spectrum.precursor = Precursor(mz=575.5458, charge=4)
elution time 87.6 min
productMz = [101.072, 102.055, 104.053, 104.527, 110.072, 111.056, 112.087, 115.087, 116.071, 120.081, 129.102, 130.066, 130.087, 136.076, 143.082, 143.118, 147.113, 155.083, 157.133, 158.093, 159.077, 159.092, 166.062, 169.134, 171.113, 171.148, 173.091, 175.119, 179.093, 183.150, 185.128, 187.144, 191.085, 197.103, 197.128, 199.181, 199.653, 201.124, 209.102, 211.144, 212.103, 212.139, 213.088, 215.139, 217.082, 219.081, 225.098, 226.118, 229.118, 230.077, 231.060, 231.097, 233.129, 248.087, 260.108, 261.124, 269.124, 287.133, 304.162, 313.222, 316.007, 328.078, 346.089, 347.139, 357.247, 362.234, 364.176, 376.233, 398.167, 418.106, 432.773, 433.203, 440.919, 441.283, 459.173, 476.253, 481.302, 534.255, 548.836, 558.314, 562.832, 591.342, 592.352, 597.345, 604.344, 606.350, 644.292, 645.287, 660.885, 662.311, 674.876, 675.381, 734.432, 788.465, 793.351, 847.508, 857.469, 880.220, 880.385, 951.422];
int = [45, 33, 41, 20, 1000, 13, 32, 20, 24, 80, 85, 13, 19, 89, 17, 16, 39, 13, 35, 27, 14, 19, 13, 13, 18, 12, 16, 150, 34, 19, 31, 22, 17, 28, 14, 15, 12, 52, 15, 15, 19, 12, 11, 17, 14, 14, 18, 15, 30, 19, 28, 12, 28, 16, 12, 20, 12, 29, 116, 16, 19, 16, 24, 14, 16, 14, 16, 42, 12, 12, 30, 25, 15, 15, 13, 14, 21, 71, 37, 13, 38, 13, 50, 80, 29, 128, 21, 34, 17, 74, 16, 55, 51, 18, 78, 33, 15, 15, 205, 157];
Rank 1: LRRPVEIPYSHASMQTEER (prob. 99%)
Modified residues: none
Molecular formula: C98H159N31O31S
Calculated monoisotopic mass: 2298.1539 Da
Mass error: +0.1 ppm
Matched intensity: 71%
Bonds covered: 13 of 18
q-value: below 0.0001
Protein match: Anthranilate synthase component 1 (trpE, A0ABR4RLE2)
Location: 203-221
Protein's organism: Bordetella bronchiseptica
Assignments: [(175.119, "y1"), (304.162, "y2"), (433.203, "y3"), (534.255, "y4"), (662.311, "y5"), (793.351, "y6"), (880.385, "y7"), (951.422, "y8"), (376.233, "b6++"), (432.773, "b7++"), (481.302, "b8++"), (562.832, "b9++"), (606.350, "b10++"), (674.876, "b11++"), (158.093, "y1-NH3"), (287.133, "y2-NH3"), (645.287, "y5-NH3"), (734.432, "b6-NH3"), (847.508, "b7-NH3"), (597.345, "b10-H2O++"), (159.077, "int(AS)"), (169.134, "int(PV-CO)"), (183.150, "int(IP-CO)"), (191.085, "int(SM-CO)"), (197.103, "int(SH-CO)"), (197.128, "int(PV)"), (201.124, "int(VE-CO)"), (209.102, "int(HA)"), (211.144, "int(IP)"), (213.088, "int(TE-H2O)"), (219.081, "int(SM)"), (225.098, "int(SH)"), (229.118, "int(VE)"), (231.097, "int(TE)"), (233.129, "int(PY-CO)"), (260.108, "int(MQ)"), (261.124, "int(PY)"), (347.139, "int(SMQ)"), (101.072, "Imm-Q"), (102.055, "Imm-E"), (104.053, "Imm-M"), (110.072, "Imm-H"), (112.087, "Imm-R-NH3"), (136.076, "Imm-Y")]

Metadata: Sample source (organism): Bordetella bronchiseptica. Recorded for this sample: material: cells; medium: Stainer-Scholte medium. Enzyme: trypsin. MS/MS acquired on Q Exactive.